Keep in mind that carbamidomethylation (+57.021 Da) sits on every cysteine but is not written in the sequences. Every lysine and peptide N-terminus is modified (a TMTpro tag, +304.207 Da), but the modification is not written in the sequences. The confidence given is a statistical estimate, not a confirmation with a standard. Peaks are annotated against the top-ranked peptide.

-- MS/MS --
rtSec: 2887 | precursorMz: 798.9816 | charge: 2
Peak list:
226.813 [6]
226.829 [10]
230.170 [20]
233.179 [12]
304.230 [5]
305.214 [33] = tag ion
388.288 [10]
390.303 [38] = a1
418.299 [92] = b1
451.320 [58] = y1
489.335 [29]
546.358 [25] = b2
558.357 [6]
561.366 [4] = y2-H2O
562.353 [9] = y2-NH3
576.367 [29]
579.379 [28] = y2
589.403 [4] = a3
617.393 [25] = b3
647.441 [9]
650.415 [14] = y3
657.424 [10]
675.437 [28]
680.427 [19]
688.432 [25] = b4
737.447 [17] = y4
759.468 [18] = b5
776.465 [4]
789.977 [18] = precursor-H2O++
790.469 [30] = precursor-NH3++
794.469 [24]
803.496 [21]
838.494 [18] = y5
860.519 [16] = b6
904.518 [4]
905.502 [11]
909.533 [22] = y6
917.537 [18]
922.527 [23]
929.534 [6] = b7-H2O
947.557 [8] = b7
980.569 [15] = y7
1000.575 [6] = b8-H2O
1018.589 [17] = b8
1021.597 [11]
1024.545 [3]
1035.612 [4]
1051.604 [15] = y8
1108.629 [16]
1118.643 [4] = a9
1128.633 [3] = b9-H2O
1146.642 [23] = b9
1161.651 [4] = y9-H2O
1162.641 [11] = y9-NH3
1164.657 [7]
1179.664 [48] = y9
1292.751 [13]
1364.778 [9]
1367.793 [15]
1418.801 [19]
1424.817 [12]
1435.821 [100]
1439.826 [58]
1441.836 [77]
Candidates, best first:
- LQAAATSAQK, 99%
Mods: only the fixed ones | Calculated mass: 1595.9492 Da | Error: -0.3 ppm | Intensity explained: 50% | Bond coverage: 9 of 9 | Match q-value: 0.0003 | Measured neutral mass: 1595.949 Da | Residues whose order the peaks leave open: none
Another precursor seems to contribute: IASVQNTQK [z=2] - b2 489.34, b3 576.37, b4 675.44, y3 680.43, y4 794.47, b5 803.50, b6 917.54, y5 922.53, y6 1021.60, y7 1108.63

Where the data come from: Proteolysis: trypsin. Measurements were performed with Orbitrap Fusion Lumos as the instrument.